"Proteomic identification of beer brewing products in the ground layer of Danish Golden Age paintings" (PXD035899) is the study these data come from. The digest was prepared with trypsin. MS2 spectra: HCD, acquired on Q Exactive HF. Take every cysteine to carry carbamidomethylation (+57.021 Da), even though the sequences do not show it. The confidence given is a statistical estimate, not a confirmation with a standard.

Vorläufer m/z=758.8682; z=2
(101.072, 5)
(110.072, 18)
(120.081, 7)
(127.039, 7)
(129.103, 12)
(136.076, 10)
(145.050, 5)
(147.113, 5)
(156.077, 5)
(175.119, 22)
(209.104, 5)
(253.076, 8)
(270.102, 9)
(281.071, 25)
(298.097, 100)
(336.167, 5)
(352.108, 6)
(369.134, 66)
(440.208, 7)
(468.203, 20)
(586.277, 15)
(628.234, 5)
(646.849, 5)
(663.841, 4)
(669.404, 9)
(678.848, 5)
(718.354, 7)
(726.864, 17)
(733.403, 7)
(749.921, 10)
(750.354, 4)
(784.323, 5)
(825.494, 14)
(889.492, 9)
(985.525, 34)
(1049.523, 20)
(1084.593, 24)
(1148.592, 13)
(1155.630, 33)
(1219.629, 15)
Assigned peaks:
m/z 175.119: y1 +R
m/z 733.403: y6
m/z 889.492: y8 +GV
m/z 1049.523: y9 +C
m/z 1148.592: y10 +V
m/z 1219.629: y11 +A
m/z 678.848: y12²⁺ +H
m/z 298.097: b2 +CH
m/z 369.134: b3 +A
m/z 468.203: b4 +V
m/z 628.234: b5 +C
m/z 784.323: b7 +GV
m/z 669.404: y6-CH4SO
m/z 825.494: y8-CH4SO
m/z 985.525: y9-CH4SO
m/z 1084.593: y10-CH4SO
m/z 1155.630: y11-CH4SO
m/z 646.849: y12-CH4SO²⁺
m/z 270.102: a2
m/z 440.208: a4
m/z 726.864: precursor-CH4SO²⁺
m/z 750.354: precursor-NH3²⁺
m/z 209.104: internal-HA
m/z 101.072: imm. Q
m/z 110.072: imm. H
Candidates, best first:
1) CHAVCGVAQVIM(+15.99)R, probability 99%
Theoretical neutral mass: 1515.7109 Da
Mass error: +7.2 ppm
Bonds covered: 7 of 12
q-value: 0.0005
Precursor neutral mass: 1515.722 Da